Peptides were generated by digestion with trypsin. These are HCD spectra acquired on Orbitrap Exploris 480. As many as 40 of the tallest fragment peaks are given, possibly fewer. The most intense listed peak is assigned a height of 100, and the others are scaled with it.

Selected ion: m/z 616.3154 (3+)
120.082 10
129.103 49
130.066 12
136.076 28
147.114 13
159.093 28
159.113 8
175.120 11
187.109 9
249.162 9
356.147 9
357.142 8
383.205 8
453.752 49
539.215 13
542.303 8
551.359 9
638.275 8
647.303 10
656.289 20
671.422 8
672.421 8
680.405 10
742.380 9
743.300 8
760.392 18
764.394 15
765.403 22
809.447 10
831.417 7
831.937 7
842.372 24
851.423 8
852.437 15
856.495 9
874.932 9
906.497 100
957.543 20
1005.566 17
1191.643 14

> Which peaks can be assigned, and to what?
147.114 → y1 +K
551.359 → y4 +YKI
680.405 → y5 +E
809.447 → y6 +E
906.497 → y7 +P
453.752 → y7²⁺
1005.566 → y8 +V
1191.643 → y9 +W
187.109 → b2 +VS
656.289 → b7
842.372 → b8 +W
129.103 → y1-H2O
638.275 → b7-H2O
159.113 → a2
356.147 → int(PEE)
357.142 → int(SGPD)
647.303 → int(PEEYK)
760.392 → int(PEEYKI)
136.076 → Y immonium
159.093 → W immonium

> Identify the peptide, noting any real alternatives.
#1 VSGPDEAWVPEEYKIK	near certain, 99%

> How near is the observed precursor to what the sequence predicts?
Compared with the calculated m/z (616.3122), the error amounts to +5.1 ppm.

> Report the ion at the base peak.
m/z 906.497: y7, the last 7 residues (PEEYKIK), charge 1+.

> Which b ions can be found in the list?
b2, b7 and b8.

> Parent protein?
Adenylyl-sulfate reductase subunit alpha (aprA, A0A4P6HRV0, Solidesulfovibrio carbinolicus), residues 426 to 441.